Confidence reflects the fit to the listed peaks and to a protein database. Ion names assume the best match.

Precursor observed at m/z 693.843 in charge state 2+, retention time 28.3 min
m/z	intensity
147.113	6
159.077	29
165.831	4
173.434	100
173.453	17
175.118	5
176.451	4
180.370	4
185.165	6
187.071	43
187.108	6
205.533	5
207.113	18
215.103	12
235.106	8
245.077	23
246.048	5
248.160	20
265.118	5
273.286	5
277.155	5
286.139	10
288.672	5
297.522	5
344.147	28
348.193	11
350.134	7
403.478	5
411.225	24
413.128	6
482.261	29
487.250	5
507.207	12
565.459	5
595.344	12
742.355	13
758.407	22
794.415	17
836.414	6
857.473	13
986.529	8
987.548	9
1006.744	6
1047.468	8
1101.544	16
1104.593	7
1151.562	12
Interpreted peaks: 147.113 [y(1)+], 248.160 [y(2)+], 411.225 [y(3)+], 482.261 [y(4)+], 595.344 [y(5)+], 758.407 [y(6)+], 857.473 [y(7)+], 1101.544 [y(9)+], 187.071 [b(2)+], 286.139 [b(3)+], 159.077 [a(2)+], 344.147 [internal EVD], 348.193 [internal YIA], 507.207 [internal DEVY]
Peptide: GEVDEVYIAYTK
Confidence in the match: very strong, 99%
Modified residues: none; Elemental formula: C63H95N13O22; Share of listed intensity explained: 43%; Order not fixed by the main ion series: G1-E2, D4-E5

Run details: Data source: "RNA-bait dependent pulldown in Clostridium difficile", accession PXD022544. The sample analysed here came from Clostridioides difficile 630. Sample details: strain: 630; material: cell lysate; extract: RNA-bait pull-down eluate (streptavidin beads). Protein cleavage by trypsin. Fragmentation was carried out by HCD, with Orbitrap Fusion as the instrument.